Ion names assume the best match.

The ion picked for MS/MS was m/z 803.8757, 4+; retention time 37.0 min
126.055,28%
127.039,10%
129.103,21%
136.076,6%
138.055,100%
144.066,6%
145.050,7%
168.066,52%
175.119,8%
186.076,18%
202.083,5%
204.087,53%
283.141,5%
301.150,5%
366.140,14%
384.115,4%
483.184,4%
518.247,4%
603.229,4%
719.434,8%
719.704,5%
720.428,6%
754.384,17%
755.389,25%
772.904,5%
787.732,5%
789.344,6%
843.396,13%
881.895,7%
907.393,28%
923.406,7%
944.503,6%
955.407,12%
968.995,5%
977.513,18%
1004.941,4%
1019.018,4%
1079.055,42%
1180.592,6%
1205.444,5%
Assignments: -
Candidates: unknown
Precursor neutral mass: 3211.474 Da

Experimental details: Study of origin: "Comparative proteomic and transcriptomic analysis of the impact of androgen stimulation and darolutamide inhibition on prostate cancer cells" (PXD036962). The sample was sourced from Homo sapiens. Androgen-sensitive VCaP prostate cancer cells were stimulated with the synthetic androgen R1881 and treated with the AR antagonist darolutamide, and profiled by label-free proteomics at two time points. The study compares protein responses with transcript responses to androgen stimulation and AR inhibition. Sample details: strain: VCaP; material: prostate cancer cell line. Enzymatic digestion was performed using trypsin. How were the spectra acquired? On Q Exactive Plus, using HCD.